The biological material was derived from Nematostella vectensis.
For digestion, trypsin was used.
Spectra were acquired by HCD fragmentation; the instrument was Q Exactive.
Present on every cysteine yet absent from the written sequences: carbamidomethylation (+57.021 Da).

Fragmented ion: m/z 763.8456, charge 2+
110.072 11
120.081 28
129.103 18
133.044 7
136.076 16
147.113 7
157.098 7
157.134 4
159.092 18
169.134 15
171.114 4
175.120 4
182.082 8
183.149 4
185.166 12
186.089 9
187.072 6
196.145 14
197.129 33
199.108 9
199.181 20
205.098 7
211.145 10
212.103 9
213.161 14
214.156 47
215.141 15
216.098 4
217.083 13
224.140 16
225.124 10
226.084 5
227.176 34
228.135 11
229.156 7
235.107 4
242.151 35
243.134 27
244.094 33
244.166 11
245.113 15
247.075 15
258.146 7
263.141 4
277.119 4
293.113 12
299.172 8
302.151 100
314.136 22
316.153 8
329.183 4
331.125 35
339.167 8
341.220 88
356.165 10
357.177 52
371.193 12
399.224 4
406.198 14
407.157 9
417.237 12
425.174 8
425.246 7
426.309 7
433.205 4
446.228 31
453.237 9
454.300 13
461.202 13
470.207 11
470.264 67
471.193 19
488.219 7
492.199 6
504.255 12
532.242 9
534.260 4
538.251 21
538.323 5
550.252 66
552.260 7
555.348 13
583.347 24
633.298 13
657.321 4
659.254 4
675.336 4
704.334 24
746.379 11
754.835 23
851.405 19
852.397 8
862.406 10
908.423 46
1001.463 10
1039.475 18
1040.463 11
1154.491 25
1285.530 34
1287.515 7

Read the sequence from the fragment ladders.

The 2+ precursor ion, m/z 763.8456, has neutral mass 1525.677 Da.

y series read C-terminus first; origin at water plus a proton (19.018):
y1 175.120: +156.102 = R
y? 504.255: +329.135 = a stretch of undetermined residues
y? 633.298: +129.043 = E
y? 704.334: +71.036 = A
y? 851.405: +147.071 = F
y? 908.423: +57.018 = G
y? 1039.475: +131.052 = M
y? 1154.491: +115.016 = D
y? 1285.530: +131.039 = M
Last y -> MH+ (whole peptide): 241.15 = tentatively L/I + Q, order unknown

Reading the b ions from the N-terminus, with a proton (1.007) as the start:
b2 242.151: +241.144 = tentatively L/I + Q, order unknown
b4 488.219: +246.068 = tentatively D + M, order unknown

Sequence with mass gaps: [241.144]MDMGFAE[329.135]R.

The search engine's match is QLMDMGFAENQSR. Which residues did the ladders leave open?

QL accounts for the 241.144 gap (calc. 241.143).
NQS accounts for the 329.135 gap (calc. 329.134).
Whole peptide: calculated 1525.665 Da, measured 1525.677.

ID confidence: 99%
Peak assignments: [(214.16, "a2"), (908.42, "y8"), (242.15, "b2"), (1285.53, "y11"), (120.08, "imm F"), (1154.49, "y10"), (704.33, "y6"), (754.84, "p-H2O 2+"), (471.19, "b4-NH3"), (851.41, "y7"), (1039.48, "y9"), (224.14, "b2-H2O"), (633.30, "y5"), (504.26, "y4"), (470.21, "b4-H2O"), (356.17, "b3-NH3"), (225.12, "b2-NH3"), (488.22, "b4"), (175.12, "y1"), (659.25, "b6-NH3")]